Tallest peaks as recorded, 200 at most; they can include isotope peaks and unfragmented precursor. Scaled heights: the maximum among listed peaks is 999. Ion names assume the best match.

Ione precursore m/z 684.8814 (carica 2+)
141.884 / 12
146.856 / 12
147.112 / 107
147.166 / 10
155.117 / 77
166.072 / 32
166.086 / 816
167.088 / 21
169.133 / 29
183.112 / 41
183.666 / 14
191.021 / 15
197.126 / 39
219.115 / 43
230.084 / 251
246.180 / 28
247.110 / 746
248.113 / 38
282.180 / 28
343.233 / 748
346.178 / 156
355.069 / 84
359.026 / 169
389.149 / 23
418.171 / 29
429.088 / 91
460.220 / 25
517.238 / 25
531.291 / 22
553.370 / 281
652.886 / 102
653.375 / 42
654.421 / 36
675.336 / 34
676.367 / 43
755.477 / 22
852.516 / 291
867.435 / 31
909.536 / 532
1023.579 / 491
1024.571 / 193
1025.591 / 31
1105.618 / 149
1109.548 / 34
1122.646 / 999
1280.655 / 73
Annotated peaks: 147.11 y1, 169.13 int(PV-CO), 183.11 b2-CH4SO, 197.13 int(PV), 219.12 a2, 246.18 y2, 247.11 b2, 248.11 b2 isotope, 282.18 b3-CH4SO, 343.23 y3, 346.18 b3, 418.17 int(M(+15.99)VNG), 460.22 b4, 517.24 b5, 553.37 y5, 654.42 y6, 676.37 parent-NH3^2, 852.52 y8, 909.54 y9, 1023.58 y10, 1105.62 y11-NH3, 1122.65 y11
Potential peptides: {"VM(+15.99)VNGPTTPIPVK": "99%"}
Mods: oxidation on M2 | Chemical formula: C61H105N15O18S | Intensity explained: 69% | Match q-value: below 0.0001 | Species: Homo sapiens | Precursor neutral mass: 1367.748 Da | Peptide ends: one end was not made by the enzyme | Stretches of unproven order: V1-M2, P6-T7, P9-I10

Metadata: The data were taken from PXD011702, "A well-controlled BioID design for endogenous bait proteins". The biological source of the sample is Homo sapiens. Sample details: strain: HCT116; material: cells; treatment: doxorubicin and biotin; dose: doxorubicin 1 µM; biotin 50 µM; time: 24 h; medium: McCoy's 5A with dialyzed FBS; extract: streptavidin enrichment of biotinylated proteins. Peptides were produced with trypsin as the protease. Instrument used: Q Exactive. Note that fragments of known charge are reported as if singly charged.